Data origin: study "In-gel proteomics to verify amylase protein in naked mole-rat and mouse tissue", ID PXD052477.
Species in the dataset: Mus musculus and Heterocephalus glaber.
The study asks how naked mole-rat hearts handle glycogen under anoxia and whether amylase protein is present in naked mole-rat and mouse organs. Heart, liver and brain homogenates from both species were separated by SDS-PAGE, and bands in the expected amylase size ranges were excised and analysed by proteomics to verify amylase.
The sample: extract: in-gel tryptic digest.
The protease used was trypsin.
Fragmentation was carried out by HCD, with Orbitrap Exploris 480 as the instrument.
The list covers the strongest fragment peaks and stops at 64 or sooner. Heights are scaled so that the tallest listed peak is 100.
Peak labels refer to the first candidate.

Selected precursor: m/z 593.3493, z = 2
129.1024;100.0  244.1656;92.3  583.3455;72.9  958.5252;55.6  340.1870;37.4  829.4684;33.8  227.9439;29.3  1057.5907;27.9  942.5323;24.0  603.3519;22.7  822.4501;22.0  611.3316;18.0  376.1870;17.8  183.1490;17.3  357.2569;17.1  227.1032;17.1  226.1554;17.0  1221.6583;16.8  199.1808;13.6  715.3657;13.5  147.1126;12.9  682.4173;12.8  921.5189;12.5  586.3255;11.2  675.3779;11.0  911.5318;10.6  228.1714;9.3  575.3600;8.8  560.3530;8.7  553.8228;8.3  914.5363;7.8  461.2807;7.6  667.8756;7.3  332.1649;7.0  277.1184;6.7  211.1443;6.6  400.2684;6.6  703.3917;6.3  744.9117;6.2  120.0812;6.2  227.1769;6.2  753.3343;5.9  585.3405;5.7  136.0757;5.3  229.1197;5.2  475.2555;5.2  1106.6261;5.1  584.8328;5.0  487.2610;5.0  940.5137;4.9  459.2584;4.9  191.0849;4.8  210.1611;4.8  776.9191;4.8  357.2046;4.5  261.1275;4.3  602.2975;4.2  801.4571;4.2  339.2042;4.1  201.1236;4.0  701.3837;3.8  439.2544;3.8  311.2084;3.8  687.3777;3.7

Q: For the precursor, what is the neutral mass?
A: First m/z − 1.00728, then × 2: 1184.684 Da.

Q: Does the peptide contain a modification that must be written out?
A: Nope.

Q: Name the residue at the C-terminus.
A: Lysine, written K.

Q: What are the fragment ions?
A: [(147.1126, "y1 +K"), (244.1656, "y2 +P"), (583.3455, "y5 +PEL"), (682.4173, "y6 +V"), (958.5252, "y8 +EF"), (1057.5907, "y9 +V"), (228.1714, "b2 +KV"), (603.3519, "b5 +EFV"), (942.5323, "b8 +PEL"), (129.1024, "y1-H2O"), (226.1554, "y2-H2O"), (940.5137, "y8-H2O"), (210.1611, "b2-H2O"), (211.1443, "b2-NH3"), (339.2042, "b3-H2O"), (340.1870, "b3-NH3"), (487.2610, "b4-NH3"), (585.3405, "b5-H2O"), (586.3255, "b5-NH3"), (575.3600, "a5"), (914.5363, "a8"), (584.8328, "p-NH3++"), (201.1236, "internal-VE-CO"), (227.1032, "internal-PE"), (229.1197, "internal-VE"), (277.1184, "internal-EF"), (376.1870, "internal-VEF"), (439.2544, "internal-VPEL"), (475.2555, "internal-VEFV"), (120.0812, "immonium F")]

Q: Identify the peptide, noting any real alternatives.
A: KVEFVPELPK [0.99]

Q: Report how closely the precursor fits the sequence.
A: Against the calculated m/z of 593.3475, the error is +3.0 ppm.

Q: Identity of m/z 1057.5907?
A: The signal at m/z 1057.5907 corresponds to y9, namely the last 9 residues (VEFVPELPK), charge 1+.

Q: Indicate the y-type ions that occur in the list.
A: y1, y2, y5, y6, y8 and y9.

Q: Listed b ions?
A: b2, b5 and b8.